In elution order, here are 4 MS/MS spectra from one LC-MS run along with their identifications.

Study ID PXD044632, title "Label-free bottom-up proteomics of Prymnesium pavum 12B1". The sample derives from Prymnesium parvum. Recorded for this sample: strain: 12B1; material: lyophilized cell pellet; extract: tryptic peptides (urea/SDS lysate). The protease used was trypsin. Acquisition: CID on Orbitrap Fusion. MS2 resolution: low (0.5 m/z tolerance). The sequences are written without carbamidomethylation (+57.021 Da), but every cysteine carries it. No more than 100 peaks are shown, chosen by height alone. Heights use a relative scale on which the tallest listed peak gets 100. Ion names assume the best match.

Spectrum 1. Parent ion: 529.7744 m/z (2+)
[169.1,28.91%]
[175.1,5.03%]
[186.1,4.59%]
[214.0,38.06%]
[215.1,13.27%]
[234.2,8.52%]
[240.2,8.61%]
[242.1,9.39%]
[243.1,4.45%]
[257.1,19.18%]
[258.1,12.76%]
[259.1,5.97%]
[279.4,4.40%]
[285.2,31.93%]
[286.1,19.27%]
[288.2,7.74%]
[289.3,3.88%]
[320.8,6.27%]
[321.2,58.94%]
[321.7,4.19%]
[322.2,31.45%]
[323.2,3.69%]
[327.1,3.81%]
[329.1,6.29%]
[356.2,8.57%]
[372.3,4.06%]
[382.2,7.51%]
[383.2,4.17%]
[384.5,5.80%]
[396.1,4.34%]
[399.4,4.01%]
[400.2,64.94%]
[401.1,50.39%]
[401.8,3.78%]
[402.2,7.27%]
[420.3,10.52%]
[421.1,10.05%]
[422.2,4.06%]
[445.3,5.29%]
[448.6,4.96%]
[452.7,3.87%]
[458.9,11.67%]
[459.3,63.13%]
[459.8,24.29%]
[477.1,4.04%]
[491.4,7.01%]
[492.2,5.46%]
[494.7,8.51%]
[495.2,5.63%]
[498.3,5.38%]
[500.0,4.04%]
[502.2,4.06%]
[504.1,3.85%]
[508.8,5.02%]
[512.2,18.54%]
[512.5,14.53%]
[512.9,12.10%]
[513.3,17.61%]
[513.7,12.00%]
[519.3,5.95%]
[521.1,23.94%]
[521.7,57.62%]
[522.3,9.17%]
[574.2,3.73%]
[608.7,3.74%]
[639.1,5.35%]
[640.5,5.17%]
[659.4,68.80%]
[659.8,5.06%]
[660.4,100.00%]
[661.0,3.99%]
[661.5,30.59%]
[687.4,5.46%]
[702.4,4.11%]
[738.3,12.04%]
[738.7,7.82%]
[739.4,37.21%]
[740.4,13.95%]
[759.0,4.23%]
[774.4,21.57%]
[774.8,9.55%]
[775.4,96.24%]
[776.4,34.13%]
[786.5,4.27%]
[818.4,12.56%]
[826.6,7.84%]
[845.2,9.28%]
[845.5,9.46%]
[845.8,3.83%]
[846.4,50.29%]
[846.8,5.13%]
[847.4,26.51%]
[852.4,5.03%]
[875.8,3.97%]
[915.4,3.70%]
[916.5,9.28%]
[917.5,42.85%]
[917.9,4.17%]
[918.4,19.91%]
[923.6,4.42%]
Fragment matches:
234.2 y2 +SK
321.2 y3 +S
420.3 y4 +V
491.4 y5 +A
659.4 y7 +PA
774.4 y8 +D
845.5 y9 +A
916.5 y10 +A
458.9 y10 2+
214.0 b3 +AAA
285.2 b4 +A
400.2 b5 +D
738.3 b9
382.2 b5-H2O
186.1 a3
257.1 a4
372.3 a5
Ranked matches:
1) AAAADPAAVSSK (secure, 99%)
Chemical formula: C44H75N13O17
Mass error: -5.8 ppm
Precursor neutral mass: 1057.534 Da

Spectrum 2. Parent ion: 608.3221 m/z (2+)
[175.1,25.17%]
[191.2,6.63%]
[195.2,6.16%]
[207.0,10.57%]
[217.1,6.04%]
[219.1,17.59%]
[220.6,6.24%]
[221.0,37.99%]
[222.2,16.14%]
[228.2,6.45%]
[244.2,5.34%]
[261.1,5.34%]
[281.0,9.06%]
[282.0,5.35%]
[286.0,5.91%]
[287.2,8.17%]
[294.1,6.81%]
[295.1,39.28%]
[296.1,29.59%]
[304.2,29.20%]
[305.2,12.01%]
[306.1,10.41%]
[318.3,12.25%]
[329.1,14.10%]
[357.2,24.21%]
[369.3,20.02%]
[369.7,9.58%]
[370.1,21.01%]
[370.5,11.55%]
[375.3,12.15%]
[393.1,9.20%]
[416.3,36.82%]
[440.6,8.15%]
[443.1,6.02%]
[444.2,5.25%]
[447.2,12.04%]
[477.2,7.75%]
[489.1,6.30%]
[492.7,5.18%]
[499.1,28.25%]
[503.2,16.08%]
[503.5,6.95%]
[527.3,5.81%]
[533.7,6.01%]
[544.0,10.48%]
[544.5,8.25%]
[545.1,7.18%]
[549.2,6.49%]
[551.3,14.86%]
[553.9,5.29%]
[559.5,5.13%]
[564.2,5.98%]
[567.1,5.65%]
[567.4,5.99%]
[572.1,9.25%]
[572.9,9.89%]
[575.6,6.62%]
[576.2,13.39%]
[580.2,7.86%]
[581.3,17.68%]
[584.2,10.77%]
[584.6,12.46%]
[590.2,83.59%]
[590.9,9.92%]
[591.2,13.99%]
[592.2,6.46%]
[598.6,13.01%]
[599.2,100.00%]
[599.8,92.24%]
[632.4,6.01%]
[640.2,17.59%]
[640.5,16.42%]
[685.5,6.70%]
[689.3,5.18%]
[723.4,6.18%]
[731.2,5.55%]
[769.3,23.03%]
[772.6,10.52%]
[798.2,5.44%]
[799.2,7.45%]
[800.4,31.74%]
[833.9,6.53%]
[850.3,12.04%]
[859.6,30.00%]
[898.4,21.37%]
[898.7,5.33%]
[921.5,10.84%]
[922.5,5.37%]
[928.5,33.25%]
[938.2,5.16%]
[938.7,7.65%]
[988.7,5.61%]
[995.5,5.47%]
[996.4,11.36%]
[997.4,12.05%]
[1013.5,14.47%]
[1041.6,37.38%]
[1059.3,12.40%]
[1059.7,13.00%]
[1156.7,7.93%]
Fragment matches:
175.1 y1 +R
416.3 y3 +QL
632.4 y5 +SE
859.6 y7 +QV
1059.7 y9 +AE
228.2 b2 +RA
357.2 b3 +E
584.2 b5 +QV
800.4 b7 +SE
928.5 b8 +Q
1041.6 b9 +L
527.3 y4-H2O
599.2 prec-H2O 2+
Ranked matches:
1) RAEQVSEQLR (secure, 99%)
Chemical formula: C49H86N18O18
Mass error: -5.8 ppm
Precursor neutral mass: 1214.630 Da

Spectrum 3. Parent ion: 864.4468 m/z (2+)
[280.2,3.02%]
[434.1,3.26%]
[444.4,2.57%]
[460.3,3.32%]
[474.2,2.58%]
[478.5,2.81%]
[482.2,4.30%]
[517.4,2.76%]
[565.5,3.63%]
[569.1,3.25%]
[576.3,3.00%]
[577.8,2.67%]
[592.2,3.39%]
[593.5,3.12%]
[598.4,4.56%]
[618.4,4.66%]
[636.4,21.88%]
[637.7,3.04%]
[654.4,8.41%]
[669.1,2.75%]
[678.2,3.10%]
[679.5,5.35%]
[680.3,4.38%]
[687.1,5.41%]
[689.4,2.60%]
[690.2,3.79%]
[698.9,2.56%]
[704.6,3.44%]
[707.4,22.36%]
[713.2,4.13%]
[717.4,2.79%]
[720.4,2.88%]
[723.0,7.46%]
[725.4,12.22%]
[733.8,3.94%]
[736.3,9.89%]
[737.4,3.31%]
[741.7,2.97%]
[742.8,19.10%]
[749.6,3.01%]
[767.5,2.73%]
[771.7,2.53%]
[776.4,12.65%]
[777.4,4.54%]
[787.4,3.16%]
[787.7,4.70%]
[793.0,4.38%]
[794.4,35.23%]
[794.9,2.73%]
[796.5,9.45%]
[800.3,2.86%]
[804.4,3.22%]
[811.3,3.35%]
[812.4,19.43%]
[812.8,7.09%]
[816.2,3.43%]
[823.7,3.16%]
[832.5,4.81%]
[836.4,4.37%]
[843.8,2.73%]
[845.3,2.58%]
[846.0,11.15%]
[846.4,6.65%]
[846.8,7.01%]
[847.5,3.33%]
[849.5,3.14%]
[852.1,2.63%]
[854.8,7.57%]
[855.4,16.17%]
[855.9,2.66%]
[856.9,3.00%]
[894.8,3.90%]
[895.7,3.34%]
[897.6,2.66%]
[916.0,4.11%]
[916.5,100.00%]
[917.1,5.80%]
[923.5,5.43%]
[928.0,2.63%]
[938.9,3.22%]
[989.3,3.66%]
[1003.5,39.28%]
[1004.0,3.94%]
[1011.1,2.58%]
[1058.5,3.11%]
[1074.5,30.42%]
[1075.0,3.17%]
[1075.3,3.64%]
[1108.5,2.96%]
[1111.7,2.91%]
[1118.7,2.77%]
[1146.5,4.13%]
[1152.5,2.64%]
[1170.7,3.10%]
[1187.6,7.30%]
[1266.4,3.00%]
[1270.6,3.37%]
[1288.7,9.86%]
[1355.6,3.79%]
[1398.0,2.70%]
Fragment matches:
916.5 y8
1003.5 y9 +S
1074.5 y10 +A
1187.6 y11 +L
1288.7 y12 +T
742.8 y14 2+ +PV
654.4 b7
725.4 b8 +A
812.4 b9 +S
460.3 y4-H2O
576.3 y5-NH3
636.4 b7-H2O
707.4 b8-H2O
794.4 b9-H2O
855.4 prec-H2O 2+
Ranked matches:
1) ATAPVTLASPPEDGFVR (secure, 99%)
Chemical formula: C77H122N20O25
Mass error: -5.8 ppm
Precursor neutral mass: 1726.879 Da

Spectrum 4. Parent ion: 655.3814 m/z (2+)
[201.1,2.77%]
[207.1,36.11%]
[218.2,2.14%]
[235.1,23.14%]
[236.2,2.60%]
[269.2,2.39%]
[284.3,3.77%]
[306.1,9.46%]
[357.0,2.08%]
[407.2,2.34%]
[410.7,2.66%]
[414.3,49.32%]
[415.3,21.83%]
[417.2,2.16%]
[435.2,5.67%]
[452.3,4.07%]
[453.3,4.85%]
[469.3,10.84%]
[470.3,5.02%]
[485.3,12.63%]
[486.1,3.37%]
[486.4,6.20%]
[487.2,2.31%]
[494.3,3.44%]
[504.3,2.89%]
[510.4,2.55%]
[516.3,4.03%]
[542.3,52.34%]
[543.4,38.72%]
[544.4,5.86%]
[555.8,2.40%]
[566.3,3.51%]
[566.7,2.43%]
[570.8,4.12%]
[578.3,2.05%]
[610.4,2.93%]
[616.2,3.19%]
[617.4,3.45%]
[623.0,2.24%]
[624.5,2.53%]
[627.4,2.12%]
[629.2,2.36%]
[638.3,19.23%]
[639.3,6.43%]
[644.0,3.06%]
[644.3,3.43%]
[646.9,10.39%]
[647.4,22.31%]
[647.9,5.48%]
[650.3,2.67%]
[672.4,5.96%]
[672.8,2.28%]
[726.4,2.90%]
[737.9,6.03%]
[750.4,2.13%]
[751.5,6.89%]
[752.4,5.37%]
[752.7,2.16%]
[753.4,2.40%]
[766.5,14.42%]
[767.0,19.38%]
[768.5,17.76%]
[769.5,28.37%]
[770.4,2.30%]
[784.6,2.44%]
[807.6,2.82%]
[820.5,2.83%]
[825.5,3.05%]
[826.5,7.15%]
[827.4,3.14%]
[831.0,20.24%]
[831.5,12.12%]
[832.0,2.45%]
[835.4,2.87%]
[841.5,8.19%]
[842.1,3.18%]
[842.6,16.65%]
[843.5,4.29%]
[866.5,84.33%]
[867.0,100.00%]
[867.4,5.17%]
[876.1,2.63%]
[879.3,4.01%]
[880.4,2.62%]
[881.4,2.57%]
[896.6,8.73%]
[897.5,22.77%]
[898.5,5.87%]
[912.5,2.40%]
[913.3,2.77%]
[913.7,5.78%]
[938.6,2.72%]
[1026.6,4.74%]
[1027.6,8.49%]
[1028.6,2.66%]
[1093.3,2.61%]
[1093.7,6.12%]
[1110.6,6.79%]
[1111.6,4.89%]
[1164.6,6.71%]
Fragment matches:
218.2 y2 +AK
414.3 y4 +PV
485.3 y5 +A
542.3 y6 +G
841.5 y8 +WL
912.5 y9 +A
1026.6 y10 +N
284.3 b3 +GLI
469.3 b5 +NA
768.5 b7 +WL
825.5 b8 +G
896.6 b9 +A
201.1 y2-NH3
452.3 b5-NH3
638.3 b6-NH3
750.4 b7-H2O
639.3 b6-NH3 isotope
Ranked matches:
1) GLINAWLGAPVAK (secure, 99%)
Chemical formula: C62H100N16O15
Mass error: -5.5 ppm
Precursor neutral mass: 1308.748 Da